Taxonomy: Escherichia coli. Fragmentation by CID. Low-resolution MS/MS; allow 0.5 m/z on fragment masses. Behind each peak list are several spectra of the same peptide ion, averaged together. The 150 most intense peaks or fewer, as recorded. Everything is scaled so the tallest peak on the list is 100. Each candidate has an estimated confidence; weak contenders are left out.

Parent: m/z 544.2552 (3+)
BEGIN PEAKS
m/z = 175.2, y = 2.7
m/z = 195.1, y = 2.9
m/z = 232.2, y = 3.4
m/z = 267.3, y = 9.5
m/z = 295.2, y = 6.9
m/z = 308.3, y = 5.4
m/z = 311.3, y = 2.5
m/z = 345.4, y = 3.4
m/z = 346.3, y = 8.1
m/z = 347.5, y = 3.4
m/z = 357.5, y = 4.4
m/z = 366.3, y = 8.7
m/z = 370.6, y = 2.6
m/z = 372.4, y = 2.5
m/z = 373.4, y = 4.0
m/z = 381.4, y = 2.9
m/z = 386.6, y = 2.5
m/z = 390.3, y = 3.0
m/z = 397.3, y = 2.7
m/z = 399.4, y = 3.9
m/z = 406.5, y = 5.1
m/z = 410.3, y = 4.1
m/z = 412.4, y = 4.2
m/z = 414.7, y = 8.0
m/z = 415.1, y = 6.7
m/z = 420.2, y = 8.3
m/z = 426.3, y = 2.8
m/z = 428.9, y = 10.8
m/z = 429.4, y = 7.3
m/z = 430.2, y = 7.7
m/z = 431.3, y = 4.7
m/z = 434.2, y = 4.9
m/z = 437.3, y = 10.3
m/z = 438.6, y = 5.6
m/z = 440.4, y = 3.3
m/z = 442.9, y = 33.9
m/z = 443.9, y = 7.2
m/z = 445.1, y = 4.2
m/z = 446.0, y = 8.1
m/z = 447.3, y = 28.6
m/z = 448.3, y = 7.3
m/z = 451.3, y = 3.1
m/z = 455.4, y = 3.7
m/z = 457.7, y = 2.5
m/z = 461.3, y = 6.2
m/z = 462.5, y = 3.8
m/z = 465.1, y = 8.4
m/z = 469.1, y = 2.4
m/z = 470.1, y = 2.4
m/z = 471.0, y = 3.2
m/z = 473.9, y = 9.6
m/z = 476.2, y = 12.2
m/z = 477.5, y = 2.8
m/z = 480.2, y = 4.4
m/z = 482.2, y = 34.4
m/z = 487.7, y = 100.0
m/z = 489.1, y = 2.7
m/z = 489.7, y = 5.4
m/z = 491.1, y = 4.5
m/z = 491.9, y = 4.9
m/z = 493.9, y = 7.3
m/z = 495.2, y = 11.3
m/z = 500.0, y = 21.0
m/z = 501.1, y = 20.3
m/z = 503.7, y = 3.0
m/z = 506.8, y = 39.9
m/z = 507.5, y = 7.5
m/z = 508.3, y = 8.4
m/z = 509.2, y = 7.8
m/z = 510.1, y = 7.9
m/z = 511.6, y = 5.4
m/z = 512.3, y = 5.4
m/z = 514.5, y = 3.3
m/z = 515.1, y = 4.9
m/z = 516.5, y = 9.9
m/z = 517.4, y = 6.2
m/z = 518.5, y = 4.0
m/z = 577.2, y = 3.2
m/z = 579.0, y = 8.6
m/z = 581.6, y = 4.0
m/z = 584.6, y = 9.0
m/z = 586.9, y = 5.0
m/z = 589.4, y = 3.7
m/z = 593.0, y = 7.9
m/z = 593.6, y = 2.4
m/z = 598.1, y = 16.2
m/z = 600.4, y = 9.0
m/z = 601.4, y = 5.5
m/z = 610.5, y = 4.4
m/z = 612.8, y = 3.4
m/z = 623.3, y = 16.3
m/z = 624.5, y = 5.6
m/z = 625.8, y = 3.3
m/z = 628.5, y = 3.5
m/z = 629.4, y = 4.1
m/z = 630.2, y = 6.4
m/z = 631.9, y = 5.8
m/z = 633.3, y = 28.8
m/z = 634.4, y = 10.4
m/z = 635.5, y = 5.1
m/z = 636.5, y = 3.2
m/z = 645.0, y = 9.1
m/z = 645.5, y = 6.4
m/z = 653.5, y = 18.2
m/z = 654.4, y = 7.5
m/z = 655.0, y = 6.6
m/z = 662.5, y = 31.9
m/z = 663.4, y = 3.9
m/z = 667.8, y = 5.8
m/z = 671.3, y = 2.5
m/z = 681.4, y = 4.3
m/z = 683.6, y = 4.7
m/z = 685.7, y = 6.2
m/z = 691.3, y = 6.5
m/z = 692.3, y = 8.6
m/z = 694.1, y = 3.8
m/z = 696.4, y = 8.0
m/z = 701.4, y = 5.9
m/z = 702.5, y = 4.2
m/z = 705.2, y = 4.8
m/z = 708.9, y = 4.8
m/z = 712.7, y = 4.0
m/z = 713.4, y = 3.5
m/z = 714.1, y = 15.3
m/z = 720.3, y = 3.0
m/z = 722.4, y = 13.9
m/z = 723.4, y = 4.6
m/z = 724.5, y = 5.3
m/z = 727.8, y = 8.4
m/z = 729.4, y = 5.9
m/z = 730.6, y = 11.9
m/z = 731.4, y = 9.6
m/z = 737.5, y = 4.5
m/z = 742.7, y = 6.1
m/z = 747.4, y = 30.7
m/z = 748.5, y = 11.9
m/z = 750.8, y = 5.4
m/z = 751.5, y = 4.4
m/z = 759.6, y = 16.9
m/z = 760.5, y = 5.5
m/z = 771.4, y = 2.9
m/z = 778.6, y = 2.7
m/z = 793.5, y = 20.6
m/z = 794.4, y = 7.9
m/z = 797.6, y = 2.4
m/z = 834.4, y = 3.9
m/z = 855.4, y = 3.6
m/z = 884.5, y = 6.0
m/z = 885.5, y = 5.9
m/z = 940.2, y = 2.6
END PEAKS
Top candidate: IGHEYFHNWTGNR
Estimated probability: 99%
Not ruled out: none in contention
Modified residues: none
Matched intensity: 35%
Backbone bonds with an ion: 9 of 12
Organism: Escherichia coli
Peak annotations: y11+++ 487.7, y12+++ 506.8, y7++ or b7++ 442.9, y10++ 662.5, y6 or b6 747.4, y5 633.3, y4 447.3, b8++ 500.0, y10-H2O++ 653.5, y12++ 759.6, y9++ 598.1, y5 13C 634.4, b4 437.3, y8++ 516.5, b5 600.4, y3 346.3, y4 13C 448.3, y1 175.2